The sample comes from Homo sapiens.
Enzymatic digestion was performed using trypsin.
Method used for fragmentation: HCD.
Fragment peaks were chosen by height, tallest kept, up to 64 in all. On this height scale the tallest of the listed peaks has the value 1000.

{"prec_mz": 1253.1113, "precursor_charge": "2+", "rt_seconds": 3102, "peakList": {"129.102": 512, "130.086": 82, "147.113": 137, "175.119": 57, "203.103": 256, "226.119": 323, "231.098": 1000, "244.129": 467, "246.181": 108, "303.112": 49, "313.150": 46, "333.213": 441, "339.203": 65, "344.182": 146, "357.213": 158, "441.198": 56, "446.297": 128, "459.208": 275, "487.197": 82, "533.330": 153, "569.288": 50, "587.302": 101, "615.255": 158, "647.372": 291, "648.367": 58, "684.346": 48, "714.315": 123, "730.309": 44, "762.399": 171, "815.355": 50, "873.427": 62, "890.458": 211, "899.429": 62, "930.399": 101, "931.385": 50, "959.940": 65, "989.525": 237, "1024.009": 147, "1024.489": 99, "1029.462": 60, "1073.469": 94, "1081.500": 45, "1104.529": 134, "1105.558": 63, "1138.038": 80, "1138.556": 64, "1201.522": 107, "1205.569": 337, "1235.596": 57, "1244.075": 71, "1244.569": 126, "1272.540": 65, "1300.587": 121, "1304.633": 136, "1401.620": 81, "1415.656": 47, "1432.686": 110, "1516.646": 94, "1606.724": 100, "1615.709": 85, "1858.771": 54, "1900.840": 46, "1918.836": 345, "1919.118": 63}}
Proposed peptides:
  TEIDK(carb)PSQMQVTDVQDNSISVK - 0.99
Mods: carbamylation on K5
Formula: C103H173N29O41S
Cleavages seen: 12 of 21
From protein: Fibronectin (FN1, P02751)
Residues: 1631-1652
Order not fixed by the main ion series: T1-E2, K5-D13
Peak assignments: [(147.11, "y1"), (246.18, "y2"), (333.21, "y3"), (446.30, "y4"), (533.33, "y5"), (647.37, "y6"), (762.40, "y7"), (890.46, "y8"), (989.53, "y9"), (1024.01, "y18^2"), (231.10, "b2"), (344.18, "b3"), (459.21, "b4"), (129.10, "y1-H2O"), (130.09, "y1-NH3"), (873.43, "y8-NH3"), (441.20, "b4-H2O"), (203.10, "a2"), (313.15, "int(PSQ)")]